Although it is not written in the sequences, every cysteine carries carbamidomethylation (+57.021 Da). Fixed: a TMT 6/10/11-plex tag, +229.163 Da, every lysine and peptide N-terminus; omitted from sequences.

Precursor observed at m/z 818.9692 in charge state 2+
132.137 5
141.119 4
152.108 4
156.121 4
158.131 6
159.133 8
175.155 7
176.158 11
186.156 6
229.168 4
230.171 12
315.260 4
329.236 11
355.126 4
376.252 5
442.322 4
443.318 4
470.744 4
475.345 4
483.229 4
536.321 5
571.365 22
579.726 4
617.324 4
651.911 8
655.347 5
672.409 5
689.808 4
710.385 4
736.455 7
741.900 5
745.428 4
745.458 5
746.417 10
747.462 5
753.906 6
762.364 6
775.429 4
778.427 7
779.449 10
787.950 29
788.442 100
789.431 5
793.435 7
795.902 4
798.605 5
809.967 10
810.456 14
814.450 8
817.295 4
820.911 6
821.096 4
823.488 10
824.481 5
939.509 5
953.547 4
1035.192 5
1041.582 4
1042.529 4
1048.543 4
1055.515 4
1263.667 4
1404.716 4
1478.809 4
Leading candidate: VLEQDSFNVK
Confidence in the match: 99%
Modified residues: only the fixed ones; Formula: C68[13C]8H123N15[15N]2O22; Precursor mass error: +0.0 ppm; Matched intensity: 22%; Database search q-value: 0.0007; Neutral mass: 1635.924 Da
Marked peaks:
475.35,y2 +VK
736.46,y4 +FN
823.49,y5 +S
329.24,b1 +V
442.32,b2 +L
571.37,b3 +E
814.45,b5 +QD
1048.54,b7 +SF
809.97,precursor-H2O^2
810.46,precursor-NH3^2
230.17,tag ion

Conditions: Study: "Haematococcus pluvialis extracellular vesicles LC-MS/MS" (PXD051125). The sample: organism: Haematococcus pluvialis; material: extracellular vesicles from culture medium; treatment: high light (350 µmol/m2/s) and sodium acetate (45 mM) stress; extract: exosome protein extraction kit, tryptic peptides; method: TMT labelling, HPLC fractionation, LC-MS/MS. The proteins were cleaved with trypsin.